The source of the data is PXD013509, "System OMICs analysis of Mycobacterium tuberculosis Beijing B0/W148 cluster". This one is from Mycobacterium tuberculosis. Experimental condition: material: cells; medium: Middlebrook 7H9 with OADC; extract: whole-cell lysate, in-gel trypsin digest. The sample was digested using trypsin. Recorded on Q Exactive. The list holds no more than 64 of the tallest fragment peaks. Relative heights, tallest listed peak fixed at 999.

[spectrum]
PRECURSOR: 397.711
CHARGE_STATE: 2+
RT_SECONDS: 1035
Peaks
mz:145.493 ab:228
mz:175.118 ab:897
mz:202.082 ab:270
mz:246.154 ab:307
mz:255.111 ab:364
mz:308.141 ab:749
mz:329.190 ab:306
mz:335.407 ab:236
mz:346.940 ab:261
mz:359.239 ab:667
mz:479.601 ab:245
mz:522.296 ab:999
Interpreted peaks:
y1+	175.118
y2+	246.154
y3+	359.239
y4+	522.296
b3+	202.082
b4-H2O+	255.111
Peptide: GGSAYLAR
Probability correct: 99%
Formula: C34H55N11O11
Calculated mass: 793.4083 Da
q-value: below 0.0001
Order not shown by the fragments: G1-S3